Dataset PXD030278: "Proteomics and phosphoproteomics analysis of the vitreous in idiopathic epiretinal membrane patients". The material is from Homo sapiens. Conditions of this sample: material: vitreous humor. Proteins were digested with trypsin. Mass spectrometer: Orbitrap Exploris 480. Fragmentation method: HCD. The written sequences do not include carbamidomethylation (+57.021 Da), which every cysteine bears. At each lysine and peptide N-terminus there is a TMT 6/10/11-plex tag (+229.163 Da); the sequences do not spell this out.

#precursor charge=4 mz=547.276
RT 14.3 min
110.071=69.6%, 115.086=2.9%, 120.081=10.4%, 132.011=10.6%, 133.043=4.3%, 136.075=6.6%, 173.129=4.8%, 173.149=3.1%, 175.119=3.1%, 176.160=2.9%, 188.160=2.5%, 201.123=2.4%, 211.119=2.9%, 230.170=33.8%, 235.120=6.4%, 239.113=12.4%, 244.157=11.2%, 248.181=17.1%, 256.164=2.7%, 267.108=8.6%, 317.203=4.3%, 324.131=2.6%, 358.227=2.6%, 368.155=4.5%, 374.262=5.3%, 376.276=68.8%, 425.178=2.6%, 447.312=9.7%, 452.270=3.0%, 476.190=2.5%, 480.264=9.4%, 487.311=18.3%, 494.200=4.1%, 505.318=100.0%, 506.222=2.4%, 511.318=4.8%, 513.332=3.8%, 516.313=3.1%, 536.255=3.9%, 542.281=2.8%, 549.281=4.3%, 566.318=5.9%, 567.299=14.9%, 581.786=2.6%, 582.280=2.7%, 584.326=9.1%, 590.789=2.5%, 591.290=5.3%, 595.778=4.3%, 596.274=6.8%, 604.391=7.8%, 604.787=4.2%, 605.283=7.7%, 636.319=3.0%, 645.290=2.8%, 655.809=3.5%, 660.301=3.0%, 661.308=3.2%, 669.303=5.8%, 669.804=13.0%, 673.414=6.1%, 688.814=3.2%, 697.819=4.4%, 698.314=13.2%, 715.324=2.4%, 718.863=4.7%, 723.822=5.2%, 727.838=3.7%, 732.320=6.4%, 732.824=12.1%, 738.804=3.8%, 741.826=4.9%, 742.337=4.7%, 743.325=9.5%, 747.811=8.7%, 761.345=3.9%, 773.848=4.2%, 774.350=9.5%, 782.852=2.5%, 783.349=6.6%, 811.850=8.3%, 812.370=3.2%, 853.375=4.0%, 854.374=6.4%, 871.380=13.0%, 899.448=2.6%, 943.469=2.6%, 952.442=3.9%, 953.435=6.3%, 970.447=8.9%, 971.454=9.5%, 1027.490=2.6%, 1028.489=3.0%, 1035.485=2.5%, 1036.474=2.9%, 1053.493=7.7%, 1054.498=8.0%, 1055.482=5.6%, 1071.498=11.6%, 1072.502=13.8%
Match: no peptide assigned
Precursor neutral mass: 2185.075 Da